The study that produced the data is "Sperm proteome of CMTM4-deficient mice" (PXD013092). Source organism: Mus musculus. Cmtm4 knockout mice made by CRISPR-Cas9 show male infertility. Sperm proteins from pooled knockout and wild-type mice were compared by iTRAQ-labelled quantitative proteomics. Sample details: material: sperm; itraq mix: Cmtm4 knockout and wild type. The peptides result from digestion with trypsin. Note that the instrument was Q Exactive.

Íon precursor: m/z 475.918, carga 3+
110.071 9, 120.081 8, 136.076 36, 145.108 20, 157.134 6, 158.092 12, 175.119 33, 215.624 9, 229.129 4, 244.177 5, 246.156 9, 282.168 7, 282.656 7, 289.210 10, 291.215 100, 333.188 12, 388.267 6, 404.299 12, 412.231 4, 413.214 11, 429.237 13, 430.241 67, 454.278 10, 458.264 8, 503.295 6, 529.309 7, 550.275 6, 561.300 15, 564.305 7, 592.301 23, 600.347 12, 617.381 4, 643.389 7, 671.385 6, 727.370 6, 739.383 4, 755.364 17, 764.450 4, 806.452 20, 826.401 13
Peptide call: [iTRAQ4plex]-HFYYAAVPSAR
Conf.: 99%
Competing matches: nothing close
Mods: an iTRAQ 4-plex tag on the N-terminus; Chemical formula: C65[13C]3H96N17[15N]O16; Calculated monoisotopic mass: 1424.7323 Da; Intensity explained: 60%; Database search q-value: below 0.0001; Protein match: Polypeptide N-acetylgalactosaminyltransferase 2 (Galnt2, Q6PB93)
What each peak is:
m/z 175.12: y(1)
m/z 246.16: y(2)
m/z 333.19: y(3)
m/z 430.24: y(4)
m/z 215.62: y(4)²⁺
m/z 529.31: y(5)
m/z 600.35: y(6)
m/z 671.39: y(7)
m/z 282.17: b(1)
m/z 429.24: b(2)
m/z 592.30: b(3)
m/z 755.36: b(4)
m/z 826.40: b(5)
m/z 158.09: y(1)-NH3
m/z 229.13: y(2)-NH3
m/z 412.23: y(4)-H2O
m/z 413.21: y(4)-NH3
m/z 564.31: a(3)
m/z 727.37: a(4)
m/z 110.07: Imm-H
m/z 120.08: Imm-F
m/z 136.08: Imm-Y
m/z 145.11: cleaved tag